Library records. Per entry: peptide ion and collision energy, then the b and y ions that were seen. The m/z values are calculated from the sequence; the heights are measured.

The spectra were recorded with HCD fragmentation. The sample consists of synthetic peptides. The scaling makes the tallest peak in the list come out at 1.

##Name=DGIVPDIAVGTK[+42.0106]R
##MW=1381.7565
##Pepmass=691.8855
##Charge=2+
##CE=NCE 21
286.140|0.300 b3
385.208|0.390 b4
499.785|0.260 y9^2+
503.294|0.080 y4
549.319|0.130 y10^2+
602.362|0.030 y5
673.399|0.060 y6
710.372|0.050 b7
781.409|0.010 b8
786.483|0.010 y7
880.477|0.030 b9
901.510|0.010 y8
998.563|1.000 y9
1097.631|0.060 y10

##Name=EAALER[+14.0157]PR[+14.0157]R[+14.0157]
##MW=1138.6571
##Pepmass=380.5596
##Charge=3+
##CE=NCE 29
189.135|0.660 y1
201.087|0.190 b2
228.656|0.170 y3^2+
272.124|0.050 b3
313.714|0.280 y4^2+
378.235|0.220 y5^2+
434.777|0.300 y6^2+
456.304|0.090 y3
470.296|1.000 y7^2+
476.272|0.360 b8^2+
505.815|0.620 y8^2+

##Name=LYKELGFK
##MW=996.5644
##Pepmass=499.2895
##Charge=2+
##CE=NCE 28
147.113|0.670 y1
277.155|0.180 b2
294.181|0.060 y2
351.203|0.130 y3
361.216|0.210 y6^2+
442.747|0.330 y7^2+
464.287|0.160 y4
593.329|0.360 y5
704.398|0.070 b6
721.424|1.000 y6
884.488|0.390 y7

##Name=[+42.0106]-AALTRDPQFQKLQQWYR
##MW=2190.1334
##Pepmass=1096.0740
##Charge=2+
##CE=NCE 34
175.119|0.200 y1
185.092|0.060 b2
298.176|0.100 b3
338.182|0.040 y2
399.224|0.060 b4
524.262|0.060 y3
555.325|0.130 b5
652.320|0.060 y4
670.352|1.000 b6
706.388|0.030 b12^2+
761.402|0.130 y11^2+
770.418|0.010 b13^2+
780.379|0.050 y5
893.463|0.070 y6
895.463|0.050 b8
947.490|0.010 y14^2+
1004.032|0.010 y15^2+
1021.558|0.050 y7
1039.550|0.020 y16^2+
1042.532|0.040 b9
1149.616|0.050 y8
1170.590|0.070 b10
1296.685|0.040 y9
1298.685|0.050 b11
1411.769|0.020 b12
1521.796|0.430 y11
1539.828|0.030 b13
1636.823|0.040 y12

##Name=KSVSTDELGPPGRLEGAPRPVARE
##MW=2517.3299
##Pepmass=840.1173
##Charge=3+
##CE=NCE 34
148.060|0.111 y1
216.134|0.222 b2
304.162|0.032 y2
315.203|0.159 b3
375.199|0.032 y3
402.235|0.063 b4
412.741|0.111 y7^2+
476.770|1.000 y9^2+
503.282|0.032 b5
541.291|0.032 y10^2+
571.320|0.349 y5
597.833|0.079 y11^2+
618.309|0.254 b6
719.388|0.063 b14^2+
747.352|0.127 b7
752.921|0.063 y14^2+
801.447|0.238 y15^2+
812.420|0.048 b16^2+
824.474|0.063 y7
829.958|0.365 y16^2+
860.436|0.095 b8
886.500|0.317 y17^2+
917.457|0.079 b9
951.021|0.381 y18^2+
952.532|0.095 y9
1008.535|0.270 y19^2+
1059.059|0.111 y20^2+
1072.577|0.063 b21^2+
1081.575|0.095 y10
1102.575|0.317 y21^2+
1152.109|0.111 y22^2+
1195.625|0.190 y23^2+

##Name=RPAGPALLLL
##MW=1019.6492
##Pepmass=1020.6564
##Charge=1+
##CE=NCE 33
254.161|0.550 b2
325.198|0.230 b3
382.220|0.190 b4
550.310|0.200 b6
663.394|0.110 b7
776.478|0.350 b8
864.555|0.330 y9
889.562|1.000 b9

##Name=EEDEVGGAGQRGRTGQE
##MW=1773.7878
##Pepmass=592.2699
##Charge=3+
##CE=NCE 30
148.060|0.030 y1
259.092|0.030 b2
494.750|0.030 y9^2+
530.268|0.010 y10^2+
558.779|0.080 y11^2+
587.290|1.000 y12^2+
636.824|0.350 y13^2+
701.345|0.100 y14^2+
750.345|0.010 b15^2+
758.859|0.250 y15^2+
814.375|0.010 b16^2+
823.380|0.020 y16^2+

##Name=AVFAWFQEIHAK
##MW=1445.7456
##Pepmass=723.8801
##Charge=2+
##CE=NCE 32
147.113|0.070 y1
171.113|0.480 b2
218.150|0.110 y2
318.181|0.770 b3
355.209|0.590 y3
389.218|0.260 b4
436.735|0.050 y7^2+
468.293|0.250 y4
529.775|0.150 y8^2+
565.293|0.110 y9^2+
575.298|0.090 b5
597.336|0.180 y5
638.827|0.140 y10^2+
725.394|0.390 y6
872.462|1.000 y7
1058.542|0.880 y8
1129.579|0.480 y9
1276.647|0.330 y10

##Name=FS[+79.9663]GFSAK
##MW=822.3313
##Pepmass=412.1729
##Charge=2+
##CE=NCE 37
147.113|0.920 y1
218.150|0.770 y2
226.629|0.020 y4^2+
305.182|1.000 y3
315.074|0.010 b2
372.096|0.050 b3
452.250|0.210 y4
509.272|0.170 y5
676.270|0.010 y6

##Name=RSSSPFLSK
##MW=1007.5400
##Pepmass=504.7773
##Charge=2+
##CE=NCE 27
147.113|0.370 y1
234.145|0.880 y2
244.140|0.060 b2
258.132|0.110 b5^2+
331.172|0.010 b3
331.666|0.060 b6^2+
347.229|0.190 y3
388.208|0.080 b7^2+
418.204|0.120 b4
431.725|0.100 b8^2+
494.297|0.020 y4
515.257|0.010 b5
591.350|0.050 y5
662.326|0.880 b6
678.382|0.010 y6
765.414|0.020 y7
775.410|1.000 b7
852.446|0.050 y8
862.442|0.470 b8

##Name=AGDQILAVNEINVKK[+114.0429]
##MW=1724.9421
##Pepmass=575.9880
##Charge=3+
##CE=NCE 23
129.066|0.040 b2
244.093|0.350 b3
261.156|0.150 y1
301.685|0.060 y4^2+
358.227|0.150 y5^2+
372.151|0.230 b4
389.251|0.250 y2
422.748|0.110 y6^2+
479.769|0.220 y7^2+
485.235|0.460 b5
488.319|0.170 y3
529.304|0.270 y8^2+
564.822|0.400 y9^2+
598.320|0.450 b6
602.362|1.000 y4
621.364|0.590 y10^2+
669.357|0.390 b7
677.906|0.300 y11^2+
715.446|0.510 y5
733.404|0.070 b14^2+
741.936|0.130 y12^2+
768.425|0.320 b8
799.449|0.230 y13^2+
827.960|0.110 y14^2+
844.489|0.200 y6
882.468|0.060 b9
958.532|0.270 y7
1011.511|0.330 b10

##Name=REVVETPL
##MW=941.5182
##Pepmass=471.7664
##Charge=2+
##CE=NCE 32
132.102|0.010 y1
229.155|1.000 y2
330.202|0.040 y3
385.219|0.050 b3
484.288|0.130 b4
613.330|0.400 b5
714.378|0.520 b6